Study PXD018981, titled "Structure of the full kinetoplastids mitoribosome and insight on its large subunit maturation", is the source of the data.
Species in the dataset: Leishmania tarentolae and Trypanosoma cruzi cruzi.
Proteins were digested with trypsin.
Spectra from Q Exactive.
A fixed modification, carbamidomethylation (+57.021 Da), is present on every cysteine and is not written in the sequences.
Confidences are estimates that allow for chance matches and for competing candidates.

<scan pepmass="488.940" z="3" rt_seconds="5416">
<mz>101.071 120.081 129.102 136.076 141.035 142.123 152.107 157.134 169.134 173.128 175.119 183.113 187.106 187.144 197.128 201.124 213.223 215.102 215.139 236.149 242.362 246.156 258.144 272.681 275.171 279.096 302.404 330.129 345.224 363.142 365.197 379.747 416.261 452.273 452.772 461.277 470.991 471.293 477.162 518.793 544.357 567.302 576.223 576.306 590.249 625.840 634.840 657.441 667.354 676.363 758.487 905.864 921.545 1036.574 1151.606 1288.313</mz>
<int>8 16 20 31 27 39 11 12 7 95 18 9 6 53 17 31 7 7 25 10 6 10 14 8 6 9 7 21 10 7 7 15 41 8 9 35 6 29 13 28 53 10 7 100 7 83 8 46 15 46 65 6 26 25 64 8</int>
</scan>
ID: ITVN[Deamidated]DYTIKAVAR
Estimated probability: 0.99
Chemical formula: C65H109N17O21
Theoretical neutral mass: 1463.7984 Da
Bonds covered: 12 of 12
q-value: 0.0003
Neutral mass: 1463.798 Da
Order not shown by the fragments: none
Fragment ions: 175.119 (y1), 246.156 (y2), 345.224 (y3), 416.261 (y4), 544.357 (y5), 272.681 (y5^2+), 657.441 (y6), 758.487 (y7), 379.747 (y7^2+), 921.545 (y8), 461.277 (y8^2+), 1036.574 (y9), 518.793 (y9^2+), 1151.606 (y10), 576.306 (y10^2+), 625.840 (y11^2+), 676.363 (y12^2+), 215.139 (b2), 452.273 (y8-H2O^2+), 567.302 (y10-H2O^2+), 667.354 (y12-H2O^2+), 197.128 (b2-H2O), 187.144 (a2), 173.128 (int TV-CO), 183.113 (int TV-H2O), 187.106 (int VN[Deamidated]-CO), 201.124 (int TV), 215.102 (int VN[Deamidated]), 279.096 (int DY), 330.129 (int VN[Deamidated]D), 136.076 (immonium Y), 452.772 (y8-H2O^2+ M+1)